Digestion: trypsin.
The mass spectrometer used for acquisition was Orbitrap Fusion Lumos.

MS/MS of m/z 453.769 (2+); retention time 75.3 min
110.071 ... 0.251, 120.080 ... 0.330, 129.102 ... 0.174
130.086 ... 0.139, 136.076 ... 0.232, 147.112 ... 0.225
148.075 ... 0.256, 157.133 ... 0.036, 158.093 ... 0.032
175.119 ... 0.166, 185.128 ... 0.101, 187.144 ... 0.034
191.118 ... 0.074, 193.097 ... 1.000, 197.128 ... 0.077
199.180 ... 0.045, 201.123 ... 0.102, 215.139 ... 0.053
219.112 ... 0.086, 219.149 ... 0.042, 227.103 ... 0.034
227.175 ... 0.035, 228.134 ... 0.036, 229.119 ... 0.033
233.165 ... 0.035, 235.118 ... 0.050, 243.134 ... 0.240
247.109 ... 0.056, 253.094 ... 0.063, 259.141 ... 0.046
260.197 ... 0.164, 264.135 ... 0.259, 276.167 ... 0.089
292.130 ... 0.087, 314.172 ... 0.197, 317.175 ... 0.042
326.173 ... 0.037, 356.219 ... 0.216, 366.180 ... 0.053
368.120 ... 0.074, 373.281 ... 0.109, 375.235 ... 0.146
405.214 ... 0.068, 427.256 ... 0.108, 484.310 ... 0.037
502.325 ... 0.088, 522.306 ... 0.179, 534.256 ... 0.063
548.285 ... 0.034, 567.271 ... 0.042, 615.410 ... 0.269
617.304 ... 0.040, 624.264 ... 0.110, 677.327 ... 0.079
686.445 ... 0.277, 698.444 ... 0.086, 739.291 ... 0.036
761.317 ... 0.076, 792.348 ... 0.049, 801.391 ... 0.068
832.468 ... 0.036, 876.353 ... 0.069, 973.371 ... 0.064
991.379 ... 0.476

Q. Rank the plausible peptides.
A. [Carbamidomethyl]-YALELIK
Estimated probability: 90%

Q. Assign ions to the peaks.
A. {"147.112": "y1+", "260.197": "y2+", "373.281": "y3+", "502.325": "y4+", "615.410": "y5+", "686.445": "y6+", "292.130": "b2+", "405.214": "b3+", "534.256": "b4+", "129.102": "y1-H2O+", "130.086": "y1-NH3+", "484.310": "y4-H2O+", "193.097": "a1+", "264.135": "a2+", "314.172": "internal ALE", "356.219": "internal LEL", "427.256": "internal ALEL", "136.076": "immonium Y"}

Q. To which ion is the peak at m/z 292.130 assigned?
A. m/z 292.130 is due to b2+, that is, the first 2 residues (YA), charge 1+.

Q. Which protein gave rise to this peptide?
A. Glutamate dehydrogenase (g.30546, A0A1B6F7Z4, Cuerna arida), residues 190 to 196; the same sequence is also encoded elsewhere (other genes: 1).

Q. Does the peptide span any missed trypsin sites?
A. No missed cleavages.